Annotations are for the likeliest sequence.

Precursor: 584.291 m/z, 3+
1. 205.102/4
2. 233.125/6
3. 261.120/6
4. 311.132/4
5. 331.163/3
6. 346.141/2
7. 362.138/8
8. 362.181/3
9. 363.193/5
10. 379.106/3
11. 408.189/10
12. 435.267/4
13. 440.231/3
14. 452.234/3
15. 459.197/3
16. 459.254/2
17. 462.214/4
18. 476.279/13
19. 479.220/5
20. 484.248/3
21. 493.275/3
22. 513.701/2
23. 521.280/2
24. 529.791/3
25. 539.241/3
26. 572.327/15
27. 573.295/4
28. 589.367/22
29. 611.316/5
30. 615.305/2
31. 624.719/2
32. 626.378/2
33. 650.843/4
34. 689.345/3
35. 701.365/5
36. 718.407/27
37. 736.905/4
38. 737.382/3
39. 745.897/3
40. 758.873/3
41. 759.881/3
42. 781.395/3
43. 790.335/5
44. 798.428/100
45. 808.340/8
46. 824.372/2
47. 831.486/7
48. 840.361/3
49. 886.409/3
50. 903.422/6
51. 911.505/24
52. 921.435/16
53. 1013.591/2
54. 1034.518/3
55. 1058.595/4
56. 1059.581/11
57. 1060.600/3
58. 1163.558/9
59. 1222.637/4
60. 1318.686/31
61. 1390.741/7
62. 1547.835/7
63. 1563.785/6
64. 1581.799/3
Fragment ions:
y3 +IFR: 435.267
y4 +H: 572.327
y5 +E: 701.365
y6 +P: 798.428
y7 +L: 911.505
y8 +F: 1058.595
y8 2+: 529.791
y9 2+ +Y: 611.316
y10 +P: 1318.686
y12 2+ +EA: 759.881
b3 +TME: 362.138
b7: 840.361
y6-NH3: 781.395
y8-NH3 2+: 521.280
y10-H2O 2+: 650.843
a2: 205.102
int(PY-CO): 233.125
int(PY): 261.120
int(PYF): 408.189
Putative IDs:
1) TMEAPYFLPEHIFR [99%]
Calculated monoisotopic mass: 1749.8549 Da
Share of listed intensity explained: 50%
From protein: Protein EFR3 homolog A (Efr3a, Q8BG67)
Location: 627-640
Precursor neutral mass: 1749.851 Da

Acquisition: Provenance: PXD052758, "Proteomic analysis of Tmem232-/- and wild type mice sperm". Sample organism: Mus musculus. Peptides were produced with trypsin as the protease. MS used: timsTOF Pro. Fragment m/z values are singly charged equivalents where a charge could be assigned, and as recorded otherwise.